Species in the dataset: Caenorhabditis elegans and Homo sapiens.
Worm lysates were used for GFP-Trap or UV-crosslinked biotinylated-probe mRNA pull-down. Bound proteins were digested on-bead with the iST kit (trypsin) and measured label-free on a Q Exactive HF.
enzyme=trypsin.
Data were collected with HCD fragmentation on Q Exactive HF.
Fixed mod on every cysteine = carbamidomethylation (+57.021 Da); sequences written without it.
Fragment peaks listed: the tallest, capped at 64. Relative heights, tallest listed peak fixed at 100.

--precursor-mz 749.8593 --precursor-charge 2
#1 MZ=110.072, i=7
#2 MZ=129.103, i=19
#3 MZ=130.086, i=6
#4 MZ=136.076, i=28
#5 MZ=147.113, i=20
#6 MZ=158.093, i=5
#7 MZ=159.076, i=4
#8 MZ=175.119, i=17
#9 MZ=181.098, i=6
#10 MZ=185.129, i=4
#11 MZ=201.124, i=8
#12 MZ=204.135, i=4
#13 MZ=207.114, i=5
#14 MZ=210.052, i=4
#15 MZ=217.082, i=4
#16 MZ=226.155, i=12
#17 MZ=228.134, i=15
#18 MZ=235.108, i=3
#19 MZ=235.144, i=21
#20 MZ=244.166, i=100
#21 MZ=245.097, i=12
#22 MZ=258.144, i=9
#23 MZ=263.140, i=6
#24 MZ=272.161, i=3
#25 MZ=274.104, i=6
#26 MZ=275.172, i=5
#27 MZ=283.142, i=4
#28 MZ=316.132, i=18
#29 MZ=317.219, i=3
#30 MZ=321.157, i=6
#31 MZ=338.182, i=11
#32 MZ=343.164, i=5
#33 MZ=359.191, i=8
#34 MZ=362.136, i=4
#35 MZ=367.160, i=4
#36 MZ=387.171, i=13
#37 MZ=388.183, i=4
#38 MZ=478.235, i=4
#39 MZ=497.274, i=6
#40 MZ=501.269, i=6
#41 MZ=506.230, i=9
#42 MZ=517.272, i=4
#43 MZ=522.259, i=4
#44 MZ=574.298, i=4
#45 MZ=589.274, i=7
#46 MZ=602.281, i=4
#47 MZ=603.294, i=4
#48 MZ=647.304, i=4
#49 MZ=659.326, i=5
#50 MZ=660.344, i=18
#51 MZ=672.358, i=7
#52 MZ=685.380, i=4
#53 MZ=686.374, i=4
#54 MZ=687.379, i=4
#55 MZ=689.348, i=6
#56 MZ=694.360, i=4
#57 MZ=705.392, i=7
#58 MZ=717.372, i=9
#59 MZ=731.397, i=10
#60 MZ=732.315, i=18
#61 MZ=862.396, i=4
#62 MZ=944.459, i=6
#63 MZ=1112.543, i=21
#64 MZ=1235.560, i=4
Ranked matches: {"PM[Oxidation]AAPAGGAGGAGGAGGAGK": "likely, 75%", "P[Oxidation]MAAPAGGAGGAGGAGGAGK": "long shot, 10%"}
From protein: Uncharacterized protein (CELE_Y53F4A.2, Q9NAC9)
Position in protein: 37-56
Organism: Caenorhabditis elegans
Fragment assignments for the leading candidate: 129.103 is y1-H2O, 130.086 is y1-NH3, 147.113 is y1, 181.098 is b2-CH4SO, 204.135 is y2, 245.097 is b2, 258.144 is y3-NH3, 275.172 is y3, 283.142 is internal-PAGG, 316.132 is b3, 343.164 is y10-NH3++, 387.171 is b4, 517.272 is y7, 574.298 is y8, 944.459 is y14, 1112.543 is y16